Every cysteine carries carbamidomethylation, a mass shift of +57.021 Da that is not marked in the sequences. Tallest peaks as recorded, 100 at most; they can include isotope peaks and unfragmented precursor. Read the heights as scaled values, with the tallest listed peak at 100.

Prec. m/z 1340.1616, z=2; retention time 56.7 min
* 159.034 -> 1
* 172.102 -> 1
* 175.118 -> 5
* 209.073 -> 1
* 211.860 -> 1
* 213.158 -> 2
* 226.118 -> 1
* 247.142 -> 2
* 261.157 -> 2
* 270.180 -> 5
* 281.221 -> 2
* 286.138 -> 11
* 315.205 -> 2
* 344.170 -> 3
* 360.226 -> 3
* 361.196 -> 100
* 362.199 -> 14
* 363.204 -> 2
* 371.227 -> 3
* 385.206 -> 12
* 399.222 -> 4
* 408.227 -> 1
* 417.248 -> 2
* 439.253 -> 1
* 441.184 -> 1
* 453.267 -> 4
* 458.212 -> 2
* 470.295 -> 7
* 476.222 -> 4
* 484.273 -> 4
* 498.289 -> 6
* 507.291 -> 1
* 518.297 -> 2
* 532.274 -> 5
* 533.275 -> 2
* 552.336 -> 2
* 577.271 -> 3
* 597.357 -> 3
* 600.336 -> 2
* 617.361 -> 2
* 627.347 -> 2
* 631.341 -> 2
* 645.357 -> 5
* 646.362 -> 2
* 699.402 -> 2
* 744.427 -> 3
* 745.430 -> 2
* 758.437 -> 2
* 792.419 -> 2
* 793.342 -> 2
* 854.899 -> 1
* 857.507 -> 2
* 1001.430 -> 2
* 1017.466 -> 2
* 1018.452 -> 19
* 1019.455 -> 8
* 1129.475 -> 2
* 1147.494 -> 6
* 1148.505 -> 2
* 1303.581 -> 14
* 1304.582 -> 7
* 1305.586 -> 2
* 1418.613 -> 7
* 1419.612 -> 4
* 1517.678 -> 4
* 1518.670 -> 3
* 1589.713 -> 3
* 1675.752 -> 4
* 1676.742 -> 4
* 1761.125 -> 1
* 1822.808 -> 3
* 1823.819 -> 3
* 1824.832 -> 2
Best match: VLDGLVFLFSAVDGVEPQSETN(+0.98)WR
Estimated probability: 98%
Theoretical neutral mass: 2678.3228 Da | Precursor mass error: -5.3 ppm | Backbone bonds with an ion: 17 of 23 | Measured neutral mass: 2678.309 Da
Identified fragments: 175.118 is y1, 361.196 is y2, 476.222 is y3, 577.271 is y4, 793.342 is y6, 1018.452 is y8, 1147.494 is y9, 1303.581 is y11, 1418.613 is y12, 1517.678 is y13, 1675.752 is y15, 1822.808 is y16, 213.158 is b2, 385.206 is b4, 498.289 is b5, 597.357 is b6, 744.427 is b7, 857.507 is b8, 344.170 is y2-17, 458.212 is y3-18, 1001.430 is y8-17, 1129.475 is y9-18, 470.295 is a5, 226.118 is int PQ, 247.142 is int VF, 261.157 is int FL, 270.180 is int GLV, 286.138 is int LDG, 360.226 is int LVF, 399.222 is int LDGL, 408.227 is int FLF, 417.248 is int GLVF, 507.291 is int VFLF, 362.199 is y2 iso1, 363.204 is y2 iso2, 745.430 is b7 iso1, 1019.455 is y8 iso1, 1148.505 is y9 iso1, 1304.582 is y11 iso1, 1305.586 is y11 iso2, 1419.612 is y12 iso1, 1518.670 is y13 iso1, 1676.742 is y15 iso1, 1823.819 is y16 iso1, 1824.832 is y16 iso2

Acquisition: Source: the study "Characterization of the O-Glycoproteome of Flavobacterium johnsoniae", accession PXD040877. The sample originates from Flavobacterium johnsoniae UW101. Sample conditions: strain: UW101; material: soluble fraction; extract: SDS-PAGE gel bands, trypsin digest. Enzyme: trypsin. Spectra were acquired on Orbitrap Fusion Lumos.